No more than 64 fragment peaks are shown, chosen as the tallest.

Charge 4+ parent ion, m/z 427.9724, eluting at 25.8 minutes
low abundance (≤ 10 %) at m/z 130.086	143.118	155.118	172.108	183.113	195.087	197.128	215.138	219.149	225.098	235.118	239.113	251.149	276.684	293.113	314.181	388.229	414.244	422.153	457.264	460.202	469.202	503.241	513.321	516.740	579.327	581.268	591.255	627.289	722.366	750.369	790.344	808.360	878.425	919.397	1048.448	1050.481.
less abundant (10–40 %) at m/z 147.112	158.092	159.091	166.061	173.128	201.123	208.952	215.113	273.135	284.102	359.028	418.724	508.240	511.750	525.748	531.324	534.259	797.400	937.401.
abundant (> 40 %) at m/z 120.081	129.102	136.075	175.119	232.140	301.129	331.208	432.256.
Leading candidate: YHSKYEELQVTVGR
How sure: 0.99
Lower-ranked matches: none found
Modified residues: none
Molecular formula: C76H117N21O24
Calculated mass: 1707.8580 Da
Intensity explained: 62%
Bond coverage: 9 of 13
Termini: one end was not made by the enzyme
Residues whose order the peaks leave open: Y1-H2, S3-E6
Peaks accounted for: 175.119 [y(1)], 232.140 [y(2)], 331.208 [y(3)], 432.256 [y(4)], 531.324 [y(5)], 301.129 [b(2)], 808.360 [b(6)], 937.401 [b(7)], 469.202 [b(7)²⁺], 1050.481 [b(8)], 525.748 [b(8)²⁺], 158.092 [y(1)-NH3], 215.113 [y(2)-NH3], 314.181 [y(3)-NH3], 414.244 [y(4)-H2O], 790.344 [b(6)-H2O], 919.397 [b(7)-H2O], 460.202 [b(7)-H2O²⁺], 516.740 [b(8)-H2O²⁺], 581.268 [b(9)-NH3²⁺], 273.135 [a(2)], 173.128 [int VT-CO], 183.113 [int VT-H2O], 201.123 [int VT], 225.098 [int HS], 293.113 [int YE], 422.153 [int YEE], 508.240 [int SKYE], 136.075 [Y immonium]

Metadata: Sample conditions: organism: marine metagenome; material: seawater viral concentrate; extract: exoproteins 10 kDa to 0.2 µm, TCA/acetone precipitated. Protease used: trypsin. Spectra were recorded on Q Exactive using HCD fragmentation.